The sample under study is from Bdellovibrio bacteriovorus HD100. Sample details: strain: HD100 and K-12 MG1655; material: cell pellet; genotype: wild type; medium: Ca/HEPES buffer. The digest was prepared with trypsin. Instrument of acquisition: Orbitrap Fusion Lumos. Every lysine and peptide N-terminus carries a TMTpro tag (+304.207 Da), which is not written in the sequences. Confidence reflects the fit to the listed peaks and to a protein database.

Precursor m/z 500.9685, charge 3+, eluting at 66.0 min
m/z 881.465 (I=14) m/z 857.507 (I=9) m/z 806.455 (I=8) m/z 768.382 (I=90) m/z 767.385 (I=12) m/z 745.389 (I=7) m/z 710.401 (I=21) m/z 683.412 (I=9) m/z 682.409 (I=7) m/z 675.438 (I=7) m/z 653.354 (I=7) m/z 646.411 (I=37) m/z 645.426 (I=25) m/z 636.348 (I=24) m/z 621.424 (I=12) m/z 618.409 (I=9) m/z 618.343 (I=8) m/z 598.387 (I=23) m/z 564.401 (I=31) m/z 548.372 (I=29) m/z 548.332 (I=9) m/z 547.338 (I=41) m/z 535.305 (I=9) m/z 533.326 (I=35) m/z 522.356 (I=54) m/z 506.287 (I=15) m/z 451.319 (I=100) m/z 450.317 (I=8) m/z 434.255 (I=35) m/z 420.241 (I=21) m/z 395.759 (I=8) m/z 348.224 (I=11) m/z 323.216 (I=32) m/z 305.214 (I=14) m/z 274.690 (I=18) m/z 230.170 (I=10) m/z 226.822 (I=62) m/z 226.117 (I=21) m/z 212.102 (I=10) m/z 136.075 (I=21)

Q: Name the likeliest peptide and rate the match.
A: TETLGPFK (secure)

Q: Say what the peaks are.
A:
- 305.214: intact tag
- 348.224: y3 2+
- 451.319: y1
- 535.305: b2
- 598.387: y2
- 618.343: b3-H2O
- 636.348: b3
- 806.455: b5

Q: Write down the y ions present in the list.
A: y1, y2 and y3.

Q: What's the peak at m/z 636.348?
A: The signal at m/z 636.348 is annotated b3: the first 3 residues (TET), charge 1+.